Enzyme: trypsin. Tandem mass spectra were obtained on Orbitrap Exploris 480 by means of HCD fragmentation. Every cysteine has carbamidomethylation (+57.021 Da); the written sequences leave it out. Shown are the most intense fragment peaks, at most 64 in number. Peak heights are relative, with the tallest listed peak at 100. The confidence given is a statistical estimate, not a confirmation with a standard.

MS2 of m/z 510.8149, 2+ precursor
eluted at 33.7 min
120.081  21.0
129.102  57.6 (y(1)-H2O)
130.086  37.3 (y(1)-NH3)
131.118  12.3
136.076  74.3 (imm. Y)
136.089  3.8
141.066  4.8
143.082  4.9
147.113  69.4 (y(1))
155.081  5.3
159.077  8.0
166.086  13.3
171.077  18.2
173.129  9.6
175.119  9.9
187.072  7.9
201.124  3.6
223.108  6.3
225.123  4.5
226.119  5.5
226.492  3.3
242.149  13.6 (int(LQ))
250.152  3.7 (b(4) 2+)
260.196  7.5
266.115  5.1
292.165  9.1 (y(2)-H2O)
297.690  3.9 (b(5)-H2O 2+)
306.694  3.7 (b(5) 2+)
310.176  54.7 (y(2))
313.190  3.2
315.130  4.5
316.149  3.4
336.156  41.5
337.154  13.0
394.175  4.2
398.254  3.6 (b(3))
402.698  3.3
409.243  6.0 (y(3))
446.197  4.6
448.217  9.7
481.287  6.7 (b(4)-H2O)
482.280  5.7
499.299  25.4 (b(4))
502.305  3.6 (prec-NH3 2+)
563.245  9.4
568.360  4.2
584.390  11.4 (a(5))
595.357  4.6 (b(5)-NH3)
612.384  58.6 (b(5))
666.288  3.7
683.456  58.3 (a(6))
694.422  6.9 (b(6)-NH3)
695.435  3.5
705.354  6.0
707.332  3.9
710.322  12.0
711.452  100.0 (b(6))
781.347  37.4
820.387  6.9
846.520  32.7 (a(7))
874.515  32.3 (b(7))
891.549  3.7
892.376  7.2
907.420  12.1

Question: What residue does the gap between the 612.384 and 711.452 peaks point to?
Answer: Taking the difference yields 99.068, in agreement with valine (V), residue mass 99.068.

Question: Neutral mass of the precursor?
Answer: 1019.615 Da, the result of (m/z minus 1.00728) times 2.

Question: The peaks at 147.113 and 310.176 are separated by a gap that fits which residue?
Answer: Between the peaks lies a gap of 163.063, matching tyrosine (Y), for which the residue mass is 163.063.

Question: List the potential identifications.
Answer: RLQTLVYK (98%)